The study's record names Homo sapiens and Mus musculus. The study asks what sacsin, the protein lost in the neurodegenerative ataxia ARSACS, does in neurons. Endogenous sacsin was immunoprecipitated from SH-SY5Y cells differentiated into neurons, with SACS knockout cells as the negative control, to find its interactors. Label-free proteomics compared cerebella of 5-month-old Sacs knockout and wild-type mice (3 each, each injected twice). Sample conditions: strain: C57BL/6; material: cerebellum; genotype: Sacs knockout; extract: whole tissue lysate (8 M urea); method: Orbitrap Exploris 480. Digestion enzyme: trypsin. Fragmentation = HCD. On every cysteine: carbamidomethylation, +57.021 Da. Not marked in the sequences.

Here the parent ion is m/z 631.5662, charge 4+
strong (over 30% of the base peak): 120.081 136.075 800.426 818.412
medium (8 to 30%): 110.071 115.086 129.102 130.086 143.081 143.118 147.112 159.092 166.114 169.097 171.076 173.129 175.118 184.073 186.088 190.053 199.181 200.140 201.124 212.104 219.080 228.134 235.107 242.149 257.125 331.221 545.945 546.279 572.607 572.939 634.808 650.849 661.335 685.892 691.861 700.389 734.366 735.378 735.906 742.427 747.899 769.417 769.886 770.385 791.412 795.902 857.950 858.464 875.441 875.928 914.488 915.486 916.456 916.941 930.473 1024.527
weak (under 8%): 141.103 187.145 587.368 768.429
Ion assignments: {"120.081": "imm F", "136.075": "imm Y", "175.118": "y1", "235.107": "a2", "650.849": "y11++", "700.389": "y12++", "735.906": "y13++", "791.412": "y14-H2O++", "800.426": "y14++", "1024.527": "y18++"}
Putative IDs:
- DFNVGDYIEAVLDRNLAENISR, 90%
Monoisotopic mass: 2522.2401 Da | Mass error: -1.8 ppm | Matched intensity: 26% | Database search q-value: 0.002 | Observed mass: 2522.236 Da | Order not shown by the fragments: D1-V4, G5-I8, L12-S21